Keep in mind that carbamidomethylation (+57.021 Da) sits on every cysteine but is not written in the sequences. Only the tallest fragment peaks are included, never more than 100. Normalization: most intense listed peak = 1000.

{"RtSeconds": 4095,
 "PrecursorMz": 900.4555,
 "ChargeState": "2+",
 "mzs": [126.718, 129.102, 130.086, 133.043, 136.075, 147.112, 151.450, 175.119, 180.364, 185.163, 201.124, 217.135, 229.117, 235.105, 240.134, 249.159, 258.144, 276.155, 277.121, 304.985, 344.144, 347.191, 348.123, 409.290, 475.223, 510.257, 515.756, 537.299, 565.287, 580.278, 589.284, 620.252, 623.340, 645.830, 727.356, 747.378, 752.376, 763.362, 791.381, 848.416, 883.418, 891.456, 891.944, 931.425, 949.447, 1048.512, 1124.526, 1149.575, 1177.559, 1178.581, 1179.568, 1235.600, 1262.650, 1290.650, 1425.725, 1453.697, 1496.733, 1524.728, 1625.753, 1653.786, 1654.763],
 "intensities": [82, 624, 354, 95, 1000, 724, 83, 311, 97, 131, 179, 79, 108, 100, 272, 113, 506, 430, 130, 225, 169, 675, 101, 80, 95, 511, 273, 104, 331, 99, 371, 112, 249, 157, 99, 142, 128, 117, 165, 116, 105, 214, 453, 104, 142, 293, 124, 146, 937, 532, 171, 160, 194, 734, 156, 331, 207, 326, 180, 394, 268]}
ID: RFNFPEGTVELYAEK
Match confidence: 0.99
Formula: C83H122N20O25
Explained intensity: 75%
Explained peaks:
mz,ion
136.075,imm(Y)
1177.559,b10
1290.650,b11
147.112,y1
347.191,y3
129.102,y1-H2O
510.257,y4
258.144,y2-H2O
891.944,parent-NH3²⁺
276.155,y2
1653.786,b14
589.284,b10²⁺
130.086,y1-NH3
1453.697,b12
565.287,b4
1524.728,b13
1048.512,b9
515.756,b9-H2O²⁺
623.340,y5
891.456,parent-H2O²⁺
1496.733,y13
1262.650,a11
1625.753,y14-H2O
201.124,int. TV
791.381,b6
1235.600,y11
645.830,b11²⁺
949.447,b8
752.376,y6
848.416,b7
229.117,int. VE
931.425,b8-H2O
235.105,int. YA
727.356,b12²⁺
580.278,b10-H2O²⁺
475.223,b8²⁺

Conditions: The digestion used trypsin. Instrument: Q Exactive HF-X; fragmentation: HCD.